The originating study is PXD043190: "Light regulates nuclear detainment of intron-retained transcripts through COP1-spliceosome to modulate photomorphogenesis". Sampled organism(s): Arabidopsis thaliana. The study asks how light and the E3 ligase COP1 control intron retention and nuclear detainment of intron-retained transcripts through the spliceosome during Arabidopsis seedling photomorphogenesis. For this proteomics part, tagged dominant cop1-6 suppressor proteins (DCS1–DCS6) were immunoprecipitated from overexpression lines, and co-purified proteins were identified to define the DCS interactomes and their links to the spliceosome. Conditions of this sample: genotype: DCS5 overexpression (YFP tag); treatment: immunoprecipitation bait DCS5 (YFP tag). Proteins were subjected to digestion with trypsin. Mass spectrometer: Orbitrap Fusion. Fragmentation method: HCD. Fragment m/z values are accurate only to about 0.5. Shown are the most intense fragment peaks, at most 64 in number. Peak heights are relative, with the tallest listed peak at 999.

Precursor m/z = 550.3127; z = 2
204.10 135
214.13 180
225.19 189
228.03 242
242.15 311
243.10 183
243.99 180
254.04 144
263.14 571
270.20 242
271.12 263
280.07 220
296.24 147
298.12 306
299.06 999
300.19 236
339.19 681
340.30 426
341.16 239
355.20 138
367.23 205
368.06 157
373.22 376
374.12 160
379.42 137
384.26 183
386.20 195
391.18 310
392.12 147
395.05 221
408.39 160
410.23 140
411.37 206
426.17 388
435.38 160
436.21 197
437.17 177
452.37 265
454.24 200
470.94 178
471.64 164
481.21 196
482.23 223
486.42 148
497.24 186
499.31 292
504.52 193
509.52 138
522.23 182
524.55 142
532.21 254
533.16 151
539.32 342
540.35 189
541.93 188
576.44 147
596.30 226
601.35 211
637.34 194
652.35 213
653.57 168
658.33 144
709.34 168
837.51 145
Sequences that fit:
1. ANILSPIQLM (probable)
Chemical formula: C49H86N12O14S; Monoisotopic mass: 1098.6107 Da; Precursor mass error: +0.1 ppm; Matched intensity: 27%; Backbone bonds with an ion: 5 of 9; Termini: one end was not made by the enzyme
Fragment ions: 263.14 is y2 | 271.12 is a3 | 299.06 is b3 | 373.22 is y3-H2O | 384.26 is a4 | 391.18 is y3 | 482.23 is b5-NH3 | 499.31 is b5 | 596.30 is b6 | 601.35 is y5 | 709.34 is b7 | 837.51 is b8